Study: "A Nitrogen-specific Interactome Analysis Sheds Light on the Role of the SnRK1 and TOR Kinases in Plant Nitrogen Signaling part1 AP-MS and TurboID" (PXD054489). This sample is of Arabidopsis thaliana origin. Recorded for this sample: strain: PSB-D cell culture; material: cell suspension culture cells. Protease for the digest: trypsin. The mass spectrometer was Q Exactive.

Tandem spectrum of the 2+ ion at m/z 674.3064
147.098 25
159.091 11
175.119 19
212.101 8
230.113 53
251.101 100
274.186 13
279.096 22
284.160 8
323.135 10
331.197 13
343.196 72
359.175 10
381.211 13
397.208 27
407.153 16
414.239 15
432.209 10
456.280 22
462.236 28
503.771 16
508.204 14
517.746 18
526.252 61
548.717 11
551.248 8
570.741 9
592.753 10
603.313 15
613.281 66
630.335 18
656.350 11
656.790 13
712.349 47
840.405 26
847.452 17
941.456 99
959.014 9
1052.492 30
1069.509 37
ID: DYQTQVSESYK (prob. 99%)
Modified residues: none; Formula: C58H86N14O23; Calculated mass: 1346.5990 Da; Intensity explained: 59%; Cleavages seen: 7 of 10; Precursor neutral mass: 1346.598 Da; Stretches of unproven order: D1-Y2, S9-K11
Annotation:
ion	m/z
y3	397.208
y4	526.252
y5	613.281
y6	712.349
y7	840.405
y8	941.456
y9	1069.509
b2	279.096
b3	407.153
b4	508.204
y9-NH3	1052.492
a2	251.101
internal-QT-H2O	212.101
internal-QT	230.113